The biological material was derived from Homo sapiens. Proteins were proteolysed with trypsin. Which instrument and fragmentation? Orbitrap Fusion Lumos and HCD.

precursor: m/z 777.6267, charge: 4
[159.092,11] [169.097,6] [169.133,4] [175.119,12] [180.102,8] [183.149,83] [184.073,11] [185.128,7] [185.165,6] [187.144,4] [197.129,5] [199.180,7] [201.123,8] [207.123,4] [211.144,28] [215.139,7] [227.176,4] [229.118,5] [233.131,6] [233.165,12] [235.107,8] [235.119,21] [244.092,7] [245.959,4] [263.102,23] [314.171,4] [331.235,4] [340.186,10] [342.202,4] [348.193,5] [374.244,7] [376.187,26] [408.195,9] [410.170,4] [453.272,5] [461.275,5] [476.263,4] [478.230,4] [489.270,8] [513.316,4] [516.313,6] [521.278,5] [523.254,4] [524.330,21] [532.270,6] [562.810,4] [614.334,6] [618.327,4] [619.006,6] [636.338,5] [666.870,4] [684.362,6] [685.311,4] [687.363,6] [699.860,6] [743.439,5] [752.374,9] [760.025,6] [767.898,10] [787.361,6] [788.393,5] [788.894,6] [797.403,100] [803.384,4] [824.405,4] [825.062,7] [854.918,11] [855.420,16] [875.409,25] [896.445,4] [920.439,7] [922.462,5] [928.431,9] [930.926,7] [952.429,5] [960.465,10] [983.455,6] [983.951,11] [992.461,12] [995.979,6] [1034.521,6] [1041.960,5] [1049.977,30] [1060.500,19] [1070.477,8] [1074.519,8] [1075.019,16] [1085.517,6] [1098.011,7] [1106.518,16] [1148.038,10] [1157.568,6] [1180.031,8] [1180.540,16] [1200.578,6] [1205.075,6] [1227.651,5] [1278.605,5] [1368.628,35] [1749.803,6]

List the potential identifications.
FDLLFIM[Oxidation]LDQM[Oxidation]DPEQDREISDHVLR [confident]

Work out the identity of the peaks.
y1 175.12, a2 235.11, b2 263.10, int(DLL) 342.20, a3 348.19, int(LLF) 374.24, b3 376.19, int(FIM[Oxidation]) 408.20, a4 461.28, b4 489.27, int(LFIM[Oxidation]) 521.28, y4 524.33, y9 2+ 562.81, b5-H2O 618.33, b5 636.34, y13-H2O 2+ 788.39, y13-NH3 2+ 788.89, y13 2+ 797.40, y14 2+ 854.92, y14 2+ M+1 855.42, y15 2+ 928.43, y16-CH4SO 2+ 960.47, y16-H2O 2+ 983.46, y16-NH3 2+ 983.95, y16 2+ 992.46, y17 2+ 1049.98, y18-CH4SO 2+ 1074.52, y18-CH4SO 2+ M+1 1075.02, y18-NH3 2+ 1098.01, y18 2+ 1106.52, y19-CH4SO 2+ 1148.04, y19 2+ 1180.03, y19 2+ M+1 1180.54